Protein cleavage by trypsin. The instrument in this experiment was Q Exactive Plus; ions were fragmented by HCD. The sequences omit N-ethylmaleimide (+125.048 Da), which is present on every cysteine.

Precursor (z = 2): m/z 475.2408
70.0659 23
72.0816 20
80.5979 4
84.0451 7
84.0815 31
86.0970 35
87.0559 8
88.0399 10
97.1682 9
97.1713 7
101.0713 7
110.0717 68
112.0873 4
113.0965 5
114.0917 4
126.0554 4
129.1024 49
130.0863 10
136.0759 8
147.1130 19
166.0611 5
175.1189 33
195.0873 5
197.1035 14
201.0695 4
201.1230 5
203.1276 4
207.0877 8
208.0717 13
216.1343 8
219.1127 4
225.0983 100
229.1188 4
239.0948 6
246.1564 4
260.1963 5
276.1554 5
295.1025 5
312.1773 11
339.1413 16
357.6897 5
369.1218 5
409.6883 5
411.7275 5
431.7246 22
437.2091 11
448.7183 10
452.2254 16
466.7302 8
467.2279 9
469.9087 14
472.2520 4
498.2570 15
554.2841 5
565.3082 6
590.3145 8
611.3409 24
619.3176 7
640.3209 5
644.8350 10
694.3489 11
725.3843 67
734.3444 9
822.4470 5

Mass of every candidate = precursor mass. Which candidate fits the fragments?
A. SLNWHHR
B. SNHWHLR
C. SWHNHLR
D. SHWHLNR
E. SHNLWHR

E, peptide SHNLWHR.

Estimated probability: 99%
Explained peaks: 225.10 -> b2+, 110.07 -> Imm-H, 725.38 -> y5+, 86.10 -> Imm-L/I, 175.12 -> y1+, 611.34 -> y4+, 431.72 -> y6++, 452.23 -> b4+, 339.14 -> b3+, 498.26 -> y3+, 197.10 -> a2+, 312.18 -> y2+, 207.09 -> b2-H2O+, 466.73 -> precursor-NH3++, 87.06 -> Imm-N, 112.09 -> Imm-R-NH3
Apparently also in the isolation window: HSELHKELYNR/3 at m/z 475.91, with 467.23 -> b4+, 565.31 -> y4+, 694.35 -> y5+, 822.45 -> y6+